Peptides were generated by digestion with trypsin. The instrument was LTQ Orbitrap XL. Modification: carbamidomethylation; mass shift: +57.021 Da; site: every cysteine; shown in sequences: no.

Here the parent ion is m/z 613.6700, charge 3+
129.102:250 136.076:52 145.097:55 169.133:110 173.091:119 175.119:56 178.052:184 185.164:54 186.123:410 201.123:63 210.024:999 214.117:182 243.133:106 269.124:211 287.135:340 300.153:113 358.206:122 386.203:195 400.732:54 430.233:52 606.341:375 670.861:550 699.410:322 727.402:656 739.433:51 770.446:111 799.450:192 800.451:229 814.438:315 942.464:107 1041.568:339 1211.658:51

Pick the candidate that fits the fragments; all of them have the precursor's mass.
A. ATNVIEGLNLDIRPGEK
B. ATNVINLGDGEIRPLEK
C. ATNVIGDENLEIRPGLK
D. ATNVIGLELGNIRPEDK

Answer: A
How many b and y ions match? 11 for A, 5 for B, 5 for C and 6 for D.

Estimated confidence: confident, 99%
Annotated peaks: {"y1-H2O": 129.102, "a2": 145.097, "b2": 173.091, "int. NV-CO": 186.123, "int. NV": 214.117, "int. IE": 243.133, "b3-H2O": 269.124, "b3": 287.135, "int. IEG": 300.153, "a4": 358.206, "b4": 386.203, "y4": 430.233, "y11^2": 606.341, "y12^2": 670.861, "y6": 699.410, "y13^2": 727.402, "y7": 814.438, "y9": 1041.568, "y11": 1211.658}